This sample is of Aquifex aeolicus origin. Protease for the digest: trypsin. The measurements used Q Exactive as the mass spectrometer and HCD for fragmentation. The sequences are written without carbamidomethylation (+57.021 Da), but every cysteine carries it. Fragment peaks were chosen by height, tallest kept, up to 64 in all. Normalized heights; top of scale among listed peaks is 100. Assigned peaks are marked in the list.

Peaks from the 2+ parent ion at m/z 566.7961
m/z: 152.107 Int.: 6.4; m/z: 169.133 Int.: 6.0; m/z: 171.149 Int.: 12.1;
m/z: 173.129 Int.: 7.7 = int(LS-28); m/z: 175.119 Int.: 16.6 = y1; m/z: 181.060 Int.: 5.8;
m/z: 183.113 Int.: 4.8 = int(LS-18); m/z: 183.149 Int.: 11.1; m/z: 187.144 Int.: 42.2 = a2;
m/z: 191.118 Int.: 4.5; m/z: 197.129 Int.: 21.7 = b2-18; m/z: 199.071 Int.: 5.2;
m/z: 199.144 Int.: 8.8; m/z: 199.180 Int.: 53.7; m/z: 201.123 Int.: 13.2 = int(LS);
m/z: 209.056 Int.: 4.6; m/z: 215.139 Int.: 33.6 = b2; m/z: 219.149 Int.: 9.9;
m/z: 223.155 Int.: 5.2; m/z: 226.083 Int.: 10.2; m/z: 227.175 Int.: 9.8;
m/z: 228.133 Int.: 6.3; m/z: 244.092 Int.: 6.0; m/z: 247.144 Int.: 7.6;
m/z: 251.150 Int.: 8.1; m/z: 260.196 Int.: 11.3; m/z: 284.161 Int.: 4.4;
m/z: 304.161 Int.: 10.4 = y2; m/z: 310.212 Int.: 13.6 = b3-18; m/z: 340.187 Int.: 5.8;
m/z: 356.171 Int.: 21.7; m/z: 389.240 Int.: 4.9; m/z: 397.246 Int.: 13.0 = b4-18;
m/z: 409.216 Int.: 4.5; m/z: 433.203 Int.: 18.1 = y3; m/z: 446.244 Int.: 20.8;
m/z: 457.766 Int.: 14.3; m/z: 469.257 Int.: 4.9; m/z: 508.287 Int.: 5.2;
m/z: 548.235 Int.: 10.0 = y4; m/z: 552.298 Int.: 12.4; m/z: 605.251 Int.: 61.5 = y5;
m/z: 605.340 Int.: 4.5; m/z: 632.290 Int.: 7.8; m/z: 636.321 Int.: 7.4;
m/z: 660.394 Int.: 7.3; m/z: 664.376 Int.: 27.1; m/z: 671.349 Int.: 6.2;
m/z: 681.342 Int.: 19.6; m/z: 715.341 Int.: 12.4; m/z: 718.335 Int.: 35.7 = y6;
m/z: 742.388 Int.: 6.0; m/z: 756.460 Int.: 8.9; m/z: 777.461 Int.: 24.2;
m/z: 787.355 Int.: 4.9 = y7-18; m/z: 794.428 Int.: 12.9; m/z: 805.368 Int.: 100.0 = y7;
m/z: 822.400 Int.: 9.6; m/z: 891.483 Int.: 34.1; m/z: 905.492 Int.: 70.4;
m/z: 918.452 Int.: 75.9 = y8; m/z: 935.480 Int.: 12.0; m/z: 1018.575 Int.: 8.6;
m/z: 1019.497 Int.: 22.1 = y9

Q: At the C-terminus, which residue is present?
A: That is arginine (R).

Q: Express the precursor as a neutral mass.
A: 1131.578 Da = 2 × (m/z − 1.00728).

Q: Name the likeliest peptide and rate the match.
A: LTLSLGDEER
Confidence in the match: confident
Likely also present: IIGSTASLELK (2+, m/z 566.34): b2 227.175, y2 260.196, y3 389.240, y6 660.394, y9 905.492, y10 1018.575